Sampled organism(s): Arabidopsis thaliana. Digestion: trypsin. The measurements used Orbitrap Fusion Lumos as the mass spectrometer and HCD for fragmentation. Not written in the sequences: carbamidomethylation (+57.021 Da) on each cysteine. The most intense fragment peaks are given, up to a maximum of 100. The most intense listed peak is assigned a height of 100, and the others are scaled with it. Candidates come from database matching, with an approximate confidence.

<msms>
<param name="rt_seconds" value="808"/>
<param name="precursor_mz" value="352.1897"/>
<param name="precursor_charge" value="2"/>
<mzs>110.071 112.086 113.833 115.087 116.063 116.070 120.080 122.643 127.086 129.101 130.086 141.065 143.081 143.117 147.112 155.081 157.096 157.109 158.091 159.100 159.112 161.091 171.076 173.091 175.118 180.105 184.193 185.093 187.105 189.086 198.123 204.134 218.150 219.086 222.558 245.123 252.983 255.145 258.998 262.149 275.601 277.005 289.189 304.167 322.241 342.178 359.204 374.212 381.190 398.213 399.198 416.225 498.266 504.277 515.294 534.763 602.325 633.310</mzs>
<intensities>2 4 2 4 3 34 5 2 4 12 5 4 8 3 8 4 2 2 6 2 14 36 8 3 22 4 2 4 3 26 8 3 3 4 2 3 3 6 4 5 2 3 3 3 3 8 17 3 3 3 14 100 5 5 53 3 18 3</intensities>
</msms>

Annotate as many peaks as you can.
416.225 (y4), 515.294 (y5), 161.091 (a2), 189.086 (b2), 175.118 (y1), 602.325 (y6), 359.204 (y3), 399.198 (y4-NH3), 129.101 (internal-VG-CO), 171.076 (b2-H2O), 342.178 (y3-NH3), 158.091 (y1-NH3), 262.149 (y2), 498.266 (y5-NH3), 155.081 (internal-GP), 185.093 (internal-PS), 112.086 (imm R-NH3), 127.086 (internal-GP-CO), 245.123 (y2-NH3), 398.213 (y4-H2O), 157.096 (internal-VG), 157.109 (y1-H2O)

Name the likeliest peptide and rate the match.
TSVGPSR
Estimated confidence: 99%